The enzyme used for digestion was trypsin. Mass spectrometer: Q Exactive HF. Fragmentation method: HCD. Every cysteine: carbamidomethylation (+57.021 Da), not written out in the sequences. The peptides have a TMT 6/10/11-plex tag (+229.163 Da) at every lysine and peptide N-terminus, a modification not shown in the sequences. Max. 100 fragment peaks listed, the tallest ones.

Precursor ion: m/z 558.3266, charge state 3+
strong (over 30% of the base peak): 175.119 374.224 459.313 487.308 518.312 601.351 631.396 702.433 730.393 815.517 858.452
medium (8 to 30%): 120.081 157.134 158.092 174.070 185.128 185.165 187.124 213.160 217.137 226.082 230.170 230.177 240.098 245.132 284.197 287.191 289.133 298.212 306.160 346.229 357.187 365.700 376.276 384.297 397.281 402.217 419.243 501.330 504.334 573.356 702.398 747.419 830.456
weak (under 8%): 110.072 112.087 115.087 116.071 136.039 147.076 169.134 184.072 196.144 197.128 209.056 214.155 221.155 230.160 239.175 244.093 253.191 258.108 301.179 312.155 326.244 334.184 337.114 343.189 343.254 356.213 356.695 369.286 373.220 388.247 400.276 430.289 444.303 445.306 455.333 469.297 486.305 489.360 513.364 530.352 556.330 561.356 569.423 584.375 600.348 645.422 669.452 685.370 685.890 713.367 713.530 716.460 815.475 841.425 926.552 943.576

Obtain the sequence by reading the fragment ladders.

The uncharged mass of the precursor at m/z 558.3266 (3+) is 1671.958 Da.

We read the y series from the C-terminus, starting from water plus a proton (19.018):
y1 175.119: +156.101 = R
y2 306.160: +131.041 = M
y3 419.243: +113.083 = L/I
y4 518.312: +99.069 = V
y5 631.396: +113.084 = L/I
y6 702.433: +71.037 = A
y7 815.517: +113.084 = L/I
y8 943.576: +128.059 = Q
Step from the last y ion to MH+: 729.39 = a gap that this step does not resolve

b series, N-terminal end first, starting from the mass of a proton (1.007):
b1 287.191: +286.184 = G with the terminal +229.16
b2 374.224: +87.033 = S
b3 487.308: +113.084 = L/I
b4 601.351: +114.043 = N
b5 730.393: +129.042 = E
b6 858.452: +128.059 = Q

The matching sequence is GSLNEQIALVLMR, which has a calculated mass of 1671.954 Da. Note that the steps do not separate L from I.

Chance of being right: 99%
Interpreted peaks:
- y1, 175.12
- y2, 306.16
- y3, 419.24
- y4, 518.31
- y5, 631.40
- y6, 702.43
- y7, 815.52
- y8, 943.58
- b1, 287.19
- b2, 374.22
- b3, 487.31
- b4, 601.35
- b5, 730.39
- b6, 858.45
- y1-NH3, 158.09
- y2-NH3, 289.13
- y3-NH3, 402.22
- y8-NH3, 926.55
- b2-H2O, 356.21
- b3-H2O, 469.30
- b5-NH3, 713.37
- b6-NH3, 841.43
- a2, 346.23
- a3, 459.31
- a4, 573.36
- a5, 702.40
- a6, 830.46
- internal IA-CO, 157.13
- internal IA, 185.13
- internal LV-CO, 185.17
- internal LV, 213.16
- internal LM-CO, 217.14
- internal NE-H2O, 226.08
- internal EQ-H2O, 240.10
- internal NE, 244.09
- internal LM, 245.13
- internal EQ, 258.11
- internal ALV, 284.20
- internal IAL, 298.21
- internal LVL, 326.24
- internal IALV, 397.28
- Imm-R-NH3, 112.09
- whole tag, 230.17